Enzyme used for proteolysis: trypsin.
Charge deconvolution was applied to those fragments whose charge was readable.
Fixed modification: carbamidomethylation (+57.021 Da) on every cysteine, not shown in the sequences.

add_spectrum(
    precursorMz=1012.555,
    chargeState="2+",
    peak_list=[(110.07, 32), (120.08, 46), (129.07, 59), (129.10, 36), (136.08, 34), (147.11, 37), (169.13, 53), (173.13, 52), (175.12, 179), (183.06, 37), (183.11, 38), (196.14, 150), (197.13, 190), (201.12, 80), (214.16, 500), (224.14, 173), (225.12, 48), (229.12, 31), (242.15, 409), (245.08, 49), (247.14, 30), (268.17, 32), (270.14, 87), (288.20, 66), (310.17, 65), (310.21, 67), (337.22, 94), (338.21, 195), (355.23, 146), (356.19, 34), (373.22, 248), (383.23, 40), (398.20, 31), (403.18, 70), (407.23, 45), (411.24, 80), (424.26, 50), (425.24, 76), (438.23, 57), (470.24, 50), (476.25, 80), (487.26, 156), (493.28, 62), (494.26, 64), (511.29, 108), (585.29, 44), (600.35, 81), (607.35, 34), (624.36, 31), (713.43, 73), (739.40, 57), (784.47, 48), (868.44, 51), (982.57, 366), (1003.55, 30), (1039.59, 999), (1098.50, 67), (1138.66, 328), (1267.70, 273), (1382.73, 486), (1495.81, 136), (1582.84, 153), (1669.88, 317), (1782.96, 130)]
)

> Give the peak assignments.
- y1, 175.12
- y3, 373.22
- y4, 487.26
- y5, 600.35
- y6, 713.43
- y7, 784.47
- y9, 982.57
- y10, 1039.59
- y11, 1138.66
- y12, 1267.70
- y13, 1382.73
- y14, 1495.81
- y15, 1582.84
- y16, 1669.88
- y17, 1782.96
- b2, 242.15
- b3, 355.23
- y3-NH3, 356.19
- y4-NH3, 470.24
- b2-H2O, 224.14
- b2-NH3, 225.12
- b3-H2O, 337.22
- b3-NH3, 338.21
- b4-H2O, 424.26
- b4-NH3, 425.24
- b5-H2O, 511.29
- b7-H2O, 739.40
- b8-H2O, 868.44
- a2, 214.16
- precursor-H2O++, 1003.55
- internal IS-CO, 173.13
- internal IS-H2O, 183.11
- internal IS, 201.12
- internal ID, 229.12
- internal DE, 245.08
- internal PTA, 270.14
- internal PTAL, 383.23
- internal SSID, 403.18

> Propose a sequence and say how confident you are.
QIISSIDEVGPTALLNPTR [almost certain, 99%]

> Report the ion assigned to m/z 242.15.
m/z 242.15 is labelled b2, which refers to the first 2 residues (QI), charge 1+.